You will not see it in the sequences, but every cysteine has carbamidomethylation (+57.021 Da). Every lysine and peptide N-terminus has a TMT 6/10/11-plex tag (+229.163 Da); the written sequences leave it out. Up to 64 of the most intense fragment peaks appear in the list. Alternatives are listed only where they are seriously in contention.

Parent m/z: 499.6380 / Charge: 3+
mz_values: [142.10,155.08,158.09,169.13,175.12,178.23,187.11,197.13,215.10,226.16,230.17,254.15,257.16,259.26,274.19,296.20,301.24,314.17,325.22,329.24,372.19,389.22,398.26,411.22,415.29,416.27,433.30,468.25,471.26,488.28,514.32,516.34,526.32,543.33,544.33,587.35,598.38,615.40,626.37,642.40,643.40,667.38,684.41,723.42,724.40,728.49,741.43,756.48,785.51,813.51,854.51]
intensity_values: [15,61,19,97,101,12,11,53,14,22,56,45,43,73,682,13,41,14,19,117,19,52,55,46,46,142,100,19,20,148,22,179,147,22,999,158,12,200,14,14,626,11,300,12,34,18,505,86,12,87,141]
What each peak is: y1+ +R (175.12); y2+ +V (274.19); y3+ +D (389.22); y4+ +V (488.28); y5+ +V (587.35); y6+ +P (684.41); y7+ +G (741.43); y8+ +L (854.51); b1+ +V (329.24); b2+ +S (416.27); b3+ +Q (544.33); b4+ +V (643.40); b5+ +L (756.48); b6+ +G (813.51); y1-NH3+ (158.09); y2-NH3+ (257.16); y3-NH3+ (372.19); y4-NH3+ (471.26); y6-NH3+ (667.38); y7-H2O+ (723.42); y7-NH3+ (724.40); b2-H2O+ (398.26); b3-H2O+ (526.32); b4-NH3+ (626.37); a1+ (301.24); a3+ (516.34); a4+ (615.40); a5+ (728.49); a6+ (785.51); int GP (155.08); int PV-CO (169.13); int VD-CO (187.11); int PV (197.13); int VD (215.10); int GPV (254.15); int PVV (296.20); int VVD (314.17); int PVVD (411.22); intact tag (230.17)
Assignment: VSQVLGPVVDVR
Confidence: 99%
Mods: only the fixed ones
Calculated monoisotopic mass: 1495.8925 Da
Precursor error: -0.2 ppm
Share of listed intensity explained: 93%
Bonds covered: 11 of 11
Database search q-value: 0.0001
Species: Bacillus subtilis
Measured neutral mass: 1495.892 Da
Order not fixed by the main ion series: none

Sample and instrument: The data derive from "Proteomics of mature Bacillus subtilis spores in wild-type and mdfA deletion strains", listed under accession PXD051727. The material is from Bacillus subtilis PY79. Recorded for this sample: strain: PY79; material: mature spores; extract: high pH reversed-phase peptide fraction; fraction: 5. Proteins were cut into peptides with trypsin. Acquisition instrument: Orbitrap Fusion.